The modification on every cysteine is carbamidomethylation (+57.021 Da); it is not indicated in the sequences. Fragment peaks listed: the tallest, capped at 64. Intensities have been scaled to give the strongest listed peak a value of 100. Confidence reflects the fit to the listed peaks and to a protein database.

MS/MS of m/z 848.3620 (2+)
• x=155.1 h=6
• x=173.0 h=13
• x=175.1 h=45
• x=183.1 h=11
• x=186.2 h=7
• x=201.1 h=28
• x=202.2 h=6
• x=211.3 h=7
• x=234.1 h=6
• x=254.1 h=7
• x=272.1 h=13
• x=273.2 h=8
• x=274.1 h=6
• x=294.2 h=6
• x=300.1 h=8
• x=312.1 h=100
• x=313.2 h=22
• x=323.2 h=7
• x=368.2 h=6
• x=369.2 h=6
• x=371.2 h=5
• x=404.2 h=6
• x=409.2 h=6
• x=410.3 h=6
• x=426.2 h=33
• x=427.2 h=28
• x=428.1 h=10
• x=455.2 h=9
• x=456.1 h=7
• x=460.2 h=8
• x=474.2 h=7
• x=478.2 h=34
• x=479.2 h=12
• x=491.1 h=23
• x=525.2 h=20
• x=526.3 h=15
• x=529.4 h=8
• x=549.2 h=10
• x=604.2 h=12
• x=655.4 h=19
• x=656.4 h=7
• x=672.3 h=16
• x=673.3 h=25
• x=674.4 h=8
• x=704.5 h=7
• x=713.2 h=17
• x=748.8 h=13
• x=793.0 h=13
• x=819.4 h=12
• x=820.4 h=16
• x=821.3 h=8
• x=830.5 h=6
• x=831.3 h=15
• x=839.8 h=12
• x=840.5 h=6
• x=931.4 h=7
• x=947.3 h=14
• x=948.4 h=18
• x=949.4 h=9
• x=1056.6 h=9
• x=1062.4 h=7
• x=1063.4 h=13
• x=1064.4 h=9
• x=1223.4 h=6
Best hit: EAANSCDQFFVN(deam)HR
P(correct): 80%
Alternatives: EAANSCDQ(deam)FFVNHR (5%)
Fragment ions (best match): 173.0 = a2+; 175.1 = y1+; 183.1 = b2-H2O+; 201.1 = b2+; 254.1 = b3-H2O+; 272.1 = b3+; 294.2 = y2-H2O+; 312.1 = y2+; 368.2 = b4-H2O+; 369.2 = b4-NH3+; 409.2 = y3-H2O+; 427.2 = y3+; 428.1 = y3+ iso1; 455.2 = b5-H2O+; 526.3 = y4+; 655.4 = y5-H2O+; 673.3 = y5+; 674.4 = y5+ iso1; 748.8 = y12++; 820.4 = y6+; 821.3 = y6+ iso1; 931.4 = y7-NH3+; 948.4 = y7+; 949.4 = y7+ iso1; 1063.4 = y8+; 1064.4 = y8+ iso1; 1223.4 = y9+

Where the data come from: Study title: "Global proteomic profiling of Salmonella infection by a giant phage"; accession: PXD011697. organism=Salmonella phage SPN3US. Conditions of this sample: material: cells; medium: M9CA medium with glucose. Digestion was done with trypsin. Spectra were acquired on Orbitrap Fusion Lumos. MS2 resolution: low (0.5 m/z tolerance).